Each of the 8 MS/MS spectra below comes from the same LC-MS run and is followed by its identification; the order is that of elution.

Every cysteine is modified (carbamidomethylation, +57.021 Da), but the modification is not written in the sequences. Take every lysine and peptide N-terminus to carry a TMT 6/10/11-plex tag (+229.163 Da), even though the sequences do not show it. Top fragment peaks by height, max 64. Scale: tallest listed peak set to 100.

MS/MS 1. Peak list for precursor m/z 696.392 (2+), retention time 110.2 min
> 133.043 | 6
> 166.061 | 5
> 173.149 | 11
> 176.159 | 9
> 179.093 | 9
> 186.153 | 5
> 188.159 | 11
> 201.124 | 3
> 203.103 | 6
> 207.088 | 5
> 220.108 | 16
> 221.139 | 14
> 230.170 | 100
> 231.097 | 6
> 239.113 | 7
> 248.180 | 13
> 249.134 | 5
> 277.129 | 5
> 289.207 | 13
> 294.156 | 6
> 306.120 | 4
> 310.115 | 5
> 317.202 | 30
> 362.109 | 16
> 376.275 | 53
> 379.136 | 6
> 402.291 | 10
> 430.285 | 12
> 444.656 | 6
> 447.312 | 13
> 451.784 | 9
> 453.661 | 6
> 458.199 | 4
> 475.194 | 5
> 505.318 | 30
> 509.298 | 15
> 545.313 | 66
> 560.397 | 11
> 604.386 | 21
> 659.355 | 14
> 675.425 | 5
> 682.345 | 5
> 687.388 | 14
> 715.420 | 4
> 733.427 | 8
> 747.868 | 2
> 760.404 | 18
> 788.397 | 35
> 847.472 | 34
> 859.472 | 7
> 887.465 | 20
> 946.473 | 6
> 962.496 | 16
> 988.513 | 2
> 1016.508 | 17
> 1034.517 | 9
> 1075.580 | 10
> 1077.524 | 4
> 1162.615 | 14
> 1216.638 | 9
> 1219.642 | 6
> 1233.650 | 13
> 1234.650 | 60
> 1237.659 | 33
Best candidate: SLDNEVEK (0.99)
Intensity explained: 57%
Source protein: Nostrin (NOSTRIN, Q8IVI9)
Location: 114-121
Protein's organism: Homo sapiens
Identified fragments:
376.275: y1 +K
505.318: y2 +E
604.386: y3 +V
733.427: y4 +E
847.472: y5 +N
962.496: y6 +D
1075.580: y7 +L
317.202: b1 +S
430.285: b2 +L
545.313: b3 +D
659.355: b4 +N
788.397: b5 +E
887.465: b6 +V
1016.508: b7 +E
715.420: y4-H2O
289.207: a1
402.291: a2
760.404: a5
859.472: a6
988.513: a7
687.388: precursor-H2O^2
230.170: intact tag

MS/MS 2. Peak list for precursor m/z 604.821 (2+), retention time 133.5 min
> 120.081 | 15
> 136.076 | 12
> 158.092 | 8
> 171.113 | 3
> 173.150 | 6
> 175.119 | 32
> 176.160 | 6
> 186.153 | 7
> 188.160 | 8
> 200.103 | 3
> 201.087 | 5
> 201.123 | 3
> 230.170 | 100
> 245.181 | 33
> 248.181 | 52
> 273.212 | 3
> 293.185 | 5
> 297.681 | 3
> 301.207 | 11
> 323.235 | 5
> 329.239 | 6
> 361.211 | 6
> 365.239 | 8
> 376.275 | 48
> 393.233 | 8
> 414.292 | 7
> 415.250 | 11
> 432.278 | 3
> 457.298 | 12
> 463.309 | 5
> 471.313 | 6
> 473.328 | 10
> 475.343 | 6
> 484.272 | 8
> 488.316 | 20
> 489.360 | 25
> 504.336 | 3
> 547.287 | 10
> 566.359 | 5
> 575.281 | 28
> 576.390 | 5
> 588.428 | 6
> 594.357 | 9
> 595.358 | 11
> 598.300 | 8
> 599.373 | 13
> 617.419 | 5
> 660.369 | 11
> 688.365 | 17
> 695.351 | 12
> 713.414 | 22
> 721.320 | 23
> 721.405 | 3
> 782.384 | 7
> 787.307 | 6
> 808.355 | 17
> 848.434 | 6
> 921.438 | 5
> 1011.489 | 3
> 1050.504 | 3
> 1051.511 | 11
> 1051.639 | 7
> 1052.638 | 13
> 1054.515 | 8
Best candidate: MMNDSILR (0.90)
Intensity explained: 27%
Source protein: Antiviral innate immune response receptor RIG-I (RIGI, O95786)
Location: 760-767
Protein's organism: Homo sapiens
Identified fragments:
175.119: y1 +R
488.316: y4 +SIL
848.434: y7 +MND
361.211: b1 +M
721.320: b4 +MND
808.355: b5 +S
921.438: b6 +I
158.092: y1-NH3
230.170: intact tag

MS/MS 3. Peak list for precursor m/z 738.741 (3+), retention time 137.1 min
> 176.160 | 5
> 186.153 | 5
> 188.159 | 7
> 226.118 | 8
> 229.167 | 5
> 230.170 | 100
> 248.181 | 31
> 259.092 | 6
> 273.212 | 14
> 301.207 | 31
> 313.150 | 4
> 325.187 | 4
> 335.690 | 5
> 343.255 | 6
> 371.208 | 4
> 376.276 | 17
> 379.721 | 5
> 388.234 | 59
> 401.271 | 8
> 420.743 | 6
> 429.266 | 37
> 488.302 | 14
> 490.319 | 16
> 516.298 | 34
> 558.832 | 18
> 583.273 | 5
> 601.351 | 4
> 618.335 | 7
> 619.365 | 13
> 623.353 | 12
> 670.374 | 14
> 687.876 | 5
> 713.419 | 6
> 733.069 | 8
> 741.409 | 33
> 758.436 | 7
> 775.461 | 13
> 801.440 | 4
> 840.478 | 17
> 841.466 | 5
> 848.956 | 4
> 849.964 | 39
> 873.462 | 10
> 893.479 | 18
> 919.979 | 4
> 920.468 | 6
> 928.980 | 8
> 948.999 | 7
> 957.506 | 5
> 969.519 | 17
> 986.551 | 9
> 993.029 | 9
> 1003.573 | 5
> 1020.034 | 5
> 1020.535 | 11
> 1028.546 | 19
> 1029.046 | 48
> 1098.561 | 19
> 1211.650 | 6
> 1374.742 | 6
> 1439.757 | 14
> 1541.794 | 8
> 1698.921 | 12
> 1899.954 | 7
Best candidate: AQSPGAVEEILDRENK (0.99)
Intensity explained: 77%
Source protein: BET1-like protein (BET1L, Q9NYM9)
Location: 7-22
Protein's organism: Homo sapiens
Identified fragments:
376.276: y1 +K
490.319: y2 +N
619.365: y3 +E
775.461: y4 +R
388.234: y4^2
1003.573: y6 +LD
558.832: y7^2 +I
623.353: y8^2 +E
1374.742: y9 +E
687.876: y9^2
801.440: y12^2 +GAV
1698.921: y13 +P
849.964: y13^2
893.479: y14^2 +S
957.506: y15^2 +Q
301.207: b1 +A
429.266: b2 +Q
516.298: b3 +S
670.374: b5 +PG
741.409: b6 +A
840.478: b7 +V
969.519: b8 +E
1098.561: b9 +E
1211.650: b10 +I
1439.757: b12 +LD
919.979: b15^2 +REN
601.351: y3-H2O
758.436: y4-NH3
379.721: y4-NH3^2
873.462: y5-NH3
986.551: y6-NH3
948.999: y15-NH3^2
273.212: a1
401.271: a2
488.302: a3
713.419: a6
733.069: precursor-NH3^3
226.118: internal PGA
259.092: internal EE
313.150: internal QSP
325.187: internal PGAV
583.273: internal PGAVEE
230.170: intact tag

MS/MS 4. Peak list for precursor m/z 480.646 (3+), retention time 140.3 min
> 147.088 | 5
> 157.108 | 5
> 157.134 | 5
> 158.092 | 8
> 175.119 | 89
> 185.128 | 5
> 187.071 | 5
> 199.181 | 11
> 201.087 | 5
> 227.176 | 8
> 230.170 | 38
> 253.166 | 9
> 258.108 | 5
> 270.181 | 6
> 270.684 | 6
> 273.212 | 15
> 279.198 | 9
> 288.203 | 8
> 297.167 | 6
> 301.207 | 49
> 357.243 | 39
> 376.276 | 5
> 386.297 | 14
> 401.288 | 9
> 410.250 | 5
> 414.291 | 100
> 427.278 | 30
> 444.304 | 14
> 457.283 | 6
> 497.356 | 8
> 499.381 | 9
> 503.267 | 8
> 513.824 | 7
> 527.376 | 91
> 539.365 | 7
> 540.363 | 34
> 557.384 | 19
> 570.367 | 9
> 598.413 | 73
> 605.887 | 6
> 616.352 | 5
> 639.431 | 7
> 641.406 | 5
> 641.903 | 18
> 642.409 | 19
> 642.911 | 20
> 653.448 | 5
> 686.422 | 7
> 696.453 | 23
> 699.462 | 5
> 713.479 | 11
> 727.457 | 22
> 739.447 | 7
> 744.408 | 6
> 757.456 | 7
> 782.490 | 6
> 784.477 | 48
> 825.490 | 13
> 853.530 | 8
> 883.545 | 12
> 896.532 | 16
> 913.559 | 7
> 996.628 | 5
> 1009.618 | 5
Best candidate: ALLAEGVILRR (0.99)
Intensity explained: 83%
Source protein: Small ribosomal subunit protein mS23 (MRPS23, Q9Y3D9)
Location: 124-134
Protein's organism: Homo sapiens
Identified fragments:
175.119: y1 +R
444.304: y3 +LR
557.384: y4 +I
279.198: y4^2
713.479: y6 +GV
357.243: y6^2
913.559: y8 +AE
457.283: y8^2
513.824: y9^2 +L
570.367: y10^2 +L
301.207: b1 +A
414.291: b2 +L
527.376: b3 +L
598.413: b4 +A
727.457: b5 +E
784.477: b6 +G
883.545: b7 +V
996.628: b8 +I
157.108: y1-H2O
158.092: y1-NH3
427.278: y3-NH3
540.363: y4-NH3
270.684: y4-NH3^2
639.431: y5-NH3
696.453: y6-NH3
825.490: y7-NH3
896.532: y8-NH3
1009.618: y9-NH3
273.212: a1
386.297: a2
499.381: a3
699.462: a5
157.134: internal LA-CO
185.128: internal LA
187.071: internal EG
199.181: internal LL-CO
201.087: internal AE
227.176: internal LL
258.108: internal AEG
270.181: internal GVI
230.170: intact tag

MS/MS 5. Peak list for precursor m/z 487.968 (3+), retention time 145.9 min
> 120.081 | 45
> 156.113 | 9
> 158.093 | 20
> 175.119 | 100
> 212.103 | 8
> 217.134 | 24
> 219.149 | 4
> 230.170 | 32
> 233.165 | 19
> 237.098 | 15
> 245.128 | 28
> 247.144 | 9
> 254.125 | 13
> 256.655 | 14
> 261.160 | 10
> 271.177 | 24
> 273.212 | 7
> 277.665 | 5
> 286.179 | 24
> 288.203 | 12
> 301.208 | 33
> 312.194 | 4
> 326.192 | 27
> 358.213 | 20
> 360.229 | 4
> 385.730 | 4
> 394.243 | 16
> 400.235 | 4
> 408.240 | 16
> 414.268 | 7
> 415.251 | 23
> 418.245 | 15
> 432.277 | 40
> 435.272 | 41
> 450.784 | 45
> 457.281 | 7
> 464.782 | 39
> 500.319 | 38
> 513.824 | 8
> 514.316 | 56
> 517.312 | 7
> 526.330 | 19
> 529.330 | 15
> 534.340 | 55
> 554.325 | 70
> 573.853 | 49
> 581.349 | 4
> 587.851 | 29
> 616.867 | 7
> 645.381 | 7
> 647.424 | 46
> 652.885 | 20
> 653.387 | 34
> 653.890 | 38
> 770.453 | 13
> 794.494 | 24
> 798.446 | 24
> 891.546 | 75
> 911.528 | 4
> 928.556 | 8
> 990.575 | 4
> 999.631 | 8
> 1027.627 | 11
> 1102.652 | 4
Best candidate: ANRPFLVFIR (0.99)
Intensity explained: 70%
Source protein: Antithrombin-III (SERPINC1, P01008)
Location: 436-445
Protein's organism: Homo sapiens
Identified fragments:
175.119: y1 +R
288.203: y2 +I
435.272: y3 +F
534.340: y4 +V
647.424: y5 +L
794.494: y6 +F
891.546: y7 +P
581.349: y9^2 +NR
301.208: b1 +A
415.251: b2 +N
286.179: b3^2 +R
408.240: b5^2 +PF
928.556: b6 +L
464.782: b6^2
1027.627: b7 +V
514.316: b7^2
587.851: b8^2 +F
158.093: y1-NH3
271.177: y2-NH3
418.245: y3-NH3
517.312: y4-NH3
554.325: b3-NH3
277.665: b3-NH3^2
326.192: b4-NH3^2
798.446: b5-NH3
911.528: b6-NH3
273.212: a1
999.631: a7
217.134: internal PF-CO
219.149: internal VF-CO
233.165: internal FL-CO
245.128: internal PF
247.144: internal VF
261.160: internal FL
358.213: internal PFL
360.229: internal FLV
457.281: internal PFLV
120.081: immonium F
230.170: intact tag

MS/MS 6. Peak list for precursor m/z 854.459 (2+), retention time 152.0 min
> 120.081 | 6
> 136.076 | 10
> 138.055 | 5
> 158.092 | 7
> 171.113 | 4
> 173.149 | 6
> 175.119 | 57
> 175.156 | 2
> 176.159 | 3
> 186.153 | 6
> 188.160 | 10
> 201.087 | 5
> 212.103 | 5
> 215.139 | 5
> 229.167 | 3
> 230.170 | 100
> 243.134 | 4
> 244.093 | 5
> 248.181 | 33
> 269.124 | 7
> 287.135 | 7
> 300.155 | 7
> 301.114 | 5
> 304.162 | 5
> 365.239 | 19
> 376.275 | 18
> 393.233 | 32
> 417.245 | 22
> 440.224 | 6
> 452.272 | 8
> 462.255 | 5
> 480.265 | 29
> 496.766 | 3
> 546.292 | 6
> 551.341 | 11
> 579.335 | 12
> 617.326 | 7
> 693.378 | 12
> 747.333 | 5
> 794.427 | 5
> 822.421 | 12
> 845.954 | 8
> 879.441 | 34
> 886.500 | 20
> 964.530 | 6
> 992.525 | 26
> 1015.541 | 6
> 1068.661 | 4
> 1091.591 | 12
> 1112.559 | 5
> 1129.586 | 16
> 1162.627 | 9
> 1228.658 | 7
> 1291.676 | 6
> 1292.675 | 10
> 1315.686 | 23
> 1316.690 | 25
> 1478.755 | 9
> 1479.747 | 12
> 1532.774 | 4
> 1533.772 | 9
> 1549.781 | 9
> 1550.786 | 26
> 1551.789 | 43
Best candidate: YSVNEGLVAEIER (0.99)
Intensity explained: 71%
Source protein: Protein NEDD1 (NEDD1, Q8NHV4)
Location: 636-648
Protein's organism: Homo sapiens
Identified fragments:
175.119: y1 +R
304.162: y2 +E
417.245: y3 +I
546.292: y4 +E
617.326: y5 +A
886.500: y8 +GLV
1015.541: y9 +E
1129.586: y10 +N
1228.658: y11 +V
1315.686: y12 +S
393.233: b1 +Y
480.265: b2 +S
579.335: b3 +V
693.378: b4 +N
822.421: b5 +E
879.441: b6 +G
992.525: b7 +L
1091.591: b8 +V
1162.627: b9 +A
1291.676: b10 +E
158.092: y1-NH3
287.135: y2-NH3
1112.559: y10-NH3
462.255: b2-H2O
365.239: a1
452.272: a2
551.341: a3
794.427: a5
964.530: a7
845.954: precursor-NH3^2
171.113: internal GL
201.087: internal AE
215.139: internal EI-CO
243.134: internal EI
244.093: internal NE
300.155: internal EGL
301.114: internal NEG
136.076: immonium Y
230.170: intact tag
1316.690: y12 iso1

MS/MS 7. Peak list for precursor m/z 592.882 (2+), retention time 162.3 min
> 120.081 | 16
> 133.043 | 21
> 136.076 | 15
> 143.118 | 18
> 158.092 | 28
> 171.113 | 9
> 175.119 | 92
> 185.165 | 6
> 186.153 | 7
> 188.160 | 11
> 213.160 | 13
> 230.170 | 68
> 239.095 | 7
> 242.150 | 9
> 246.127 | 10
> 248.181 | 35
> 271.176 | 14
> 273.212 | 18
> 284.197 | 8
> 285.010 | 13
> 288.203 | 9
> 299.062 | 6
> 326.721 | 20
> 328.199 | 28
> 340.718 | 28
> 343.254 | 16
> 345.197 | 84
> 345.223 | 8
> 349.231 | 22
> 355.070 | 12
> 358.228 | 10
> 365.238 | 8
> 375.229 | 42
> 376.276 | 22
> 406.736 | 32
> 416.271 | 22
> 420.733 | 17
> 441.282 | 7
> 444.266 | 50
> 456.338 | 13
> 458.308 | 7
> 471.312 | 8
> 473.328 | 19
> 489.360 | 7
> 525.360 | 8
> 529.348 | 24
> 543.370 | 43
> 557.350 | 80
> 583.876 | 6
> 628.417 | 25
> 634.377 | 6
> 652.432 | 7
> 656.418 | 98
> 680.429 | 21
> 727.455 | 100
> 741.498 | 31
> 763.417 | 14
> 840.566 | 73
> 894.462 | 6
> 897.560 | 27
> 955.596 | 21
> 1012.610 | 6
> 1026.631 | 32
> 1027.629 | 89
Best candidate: DVLVAIGLR (0.99)
Intensity explained: 58%
Source protein: Hyaluronan and proteoglycan link protein 3 (HAPLN3, Q96S86)
Location: 100-108
Protein's organism: Homo sapiens
Identified fragments:
175.119: y1 +R
288.203: y2 +L
345.223: y3 +G
458.308: y4 +I
529.348: y5 +A
628.417: y6 +V
741.498: y7 +L
840.566: y8 +V
345.197: b1 +D
444.266: b2 +V
557.350: b3 +L
656.418: b4 +V
727.455: b5 +A
897.560: b7 +IG
158.092: y1-NH3
271.176: y2-NH3
328.199: y3-NH3
441.282: y4-NH3
416.271: a2
583.876: precursor-H2O^2
143.118: internal VA-CO
171.113: internal VA
185.165: internal VL-CO
213.160: internal VL
242.150: internal AIG
284.197: internal LVA
230.170: intact tag

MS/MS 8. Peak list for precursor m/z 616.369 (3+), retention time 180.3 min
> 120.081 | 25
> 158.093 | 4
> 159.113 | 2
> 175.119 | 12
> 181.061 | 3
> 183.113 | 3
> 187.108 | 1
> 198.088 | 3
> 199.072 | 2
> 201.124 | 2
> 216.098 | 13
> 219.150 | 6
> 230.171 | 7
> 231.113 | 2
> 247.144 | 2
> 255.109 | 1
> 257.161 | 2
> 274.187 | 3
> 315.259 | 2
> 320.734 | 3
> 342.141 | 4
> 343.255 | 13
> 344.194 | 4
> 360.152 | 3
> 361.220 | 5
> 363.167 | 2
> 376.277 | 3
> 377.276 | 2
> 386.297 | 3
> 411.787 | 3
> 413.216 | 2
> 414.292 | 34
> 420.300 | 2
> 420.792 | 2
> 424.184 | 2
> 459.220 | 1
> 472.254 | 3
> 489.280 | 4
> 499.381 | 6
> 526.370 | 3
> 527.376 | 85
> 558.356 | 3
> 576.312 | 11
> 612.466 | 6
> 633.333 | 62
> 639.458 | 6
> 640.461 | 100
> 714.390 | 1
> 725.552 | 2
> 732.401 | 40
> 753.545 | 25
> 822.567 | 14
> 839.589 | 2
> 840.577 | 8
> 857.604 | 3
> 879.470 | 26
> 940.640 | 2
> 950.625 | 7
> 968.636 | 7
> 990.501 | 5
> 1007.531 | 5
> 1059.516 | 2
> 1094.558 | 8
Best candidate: LALLLSQFVGSQSVR (0.99)
Intensity explained: 92%
Source protein: Nuclear pore complex protein Nup98-Nup96 (NUP98, P52948)
Location: 1358-1372
Protein's organism: Homo sapiens
Identified fragments:
175.119: y1 +R
274.187: y2 +V
361.220: y3 +S
489.280: y4 +Q
576.312: y5 +S
633.333: y6 +G
732.401: y7 +V
879.470: y8 +F
1007.531: y9 +Q
1094.558: y10 +S
343.255: b1 +L
414.292: b2 +A
527.376: b3 +L
640.461: b4 +L
753.545: b5 +L
840.577: b6 +S
968.636: b7 +Q
158.093: y1-NH3
257.161: y2-NH3
344.194: y3-NH3
472.254: y4-NH3
714.390: y7-H2O
990.501: y9-NH3
822.567: b6-H2O
950.625: b7-H2O
315.259: a1
386.297: a2
499.381: a3
612.466: a4
725.552: a5
940.640: a7
159.113: internal SV-CO
183.113: internal LS-H2O
187.108: internal SV
198.088: internal SQ-H2O
201.124: internal LS
216.098: internal SQ
219.150: internal FV-CO
247.144: internal FV
360.152: internal GSQS
363.167: internal SQF
120.081: immonium F
230.171: intact tag

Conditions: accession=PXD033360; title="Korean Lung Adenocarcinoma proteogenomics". Sample from Homo sapiens. Recorded for this sample: material: lung tissue; clinical group: never-smoker lung adenocarcinoma without EGFR or ALK alteration; extract: tryptic peptides, high-pH reversed-phase fraction, global proteome; fraction: 23. For digestion, trypsin was used. The fragmentation method was HCD, and the measurements were made on Q Exactive.